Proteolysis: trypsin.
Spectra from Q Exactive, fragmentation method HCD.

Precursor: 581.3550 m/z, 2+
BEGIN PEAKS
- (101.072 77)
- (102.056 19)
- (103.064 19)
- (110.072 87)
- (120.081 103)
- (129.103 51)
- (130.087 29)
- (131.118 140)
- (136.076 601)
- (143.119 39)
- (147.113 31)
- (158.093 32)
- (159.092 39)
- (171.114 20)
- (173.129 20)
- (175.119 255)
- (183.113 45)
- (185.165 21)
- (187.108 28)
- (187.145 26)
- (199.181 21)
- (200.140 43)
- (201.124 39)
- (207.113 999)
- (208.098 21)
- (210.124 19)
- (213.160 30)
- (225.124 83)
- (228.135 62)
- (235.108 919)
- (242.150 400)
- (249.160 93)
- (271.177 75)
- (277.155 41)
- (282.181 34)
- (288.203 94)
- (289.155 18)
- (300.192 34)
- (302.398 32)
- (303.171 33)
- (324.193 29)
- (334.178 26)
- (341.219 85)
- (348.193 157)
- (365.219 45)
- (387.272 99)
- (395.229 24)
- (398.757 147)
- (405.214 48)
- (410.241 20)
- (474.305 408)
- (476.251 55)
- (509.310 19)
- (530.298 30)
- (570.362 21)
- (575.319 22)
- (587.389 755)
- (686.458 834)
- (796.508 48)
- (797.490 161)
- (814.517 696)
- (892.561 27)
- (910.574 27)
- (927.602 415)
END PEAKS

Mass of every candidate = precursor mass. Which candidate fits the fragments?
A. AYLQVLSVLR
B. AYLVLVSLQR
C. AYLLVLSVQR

A, that is, AYLQVLSVLR. b and y ions that find a matching peak: 12 for A, 5 for B and 5 for C.

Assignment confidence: confident
Annotation:
* 101.072 = imm Q
* 136.076 = imm Y
* 158.093 = y1-17
* 173.129 = internal LS-28
* 175.119 = y1
* 183.113 = internal LS-18
* 185.165 = internal VL-28
* 187.108 = internal SV
* 200.140 = internal QV-28
* 201.124 = internal LS
* 207.113 = a2
* 213.160 = internal VL
* 228.135 = internal QV
* 235.108 = b2
* 242.150 = internal LQ
* 249.160 = internal YL-28
* 271.177 = y2-17
* 277.155 = internal YL
* 282.181 = internal VLS-18
* 288.203 = y2
* 300.192 = internal VLS
* 341.219 = internal LQV
* 348.193 = b3
* 387.272 = y3
* 398.757 = y7-18^2
* 405.214 = internal YLQ
* 474.305 = y4
* 476.251 = b4
* 570.362 = y5-17
* 575.319 = b5
* 587.389 = y5
* 686.458 = y6
* 796.508 = y7-18
* 797.490 = y7-17
* 814.517 = y7
* 910.574 = y8-17
* 927.602 = y8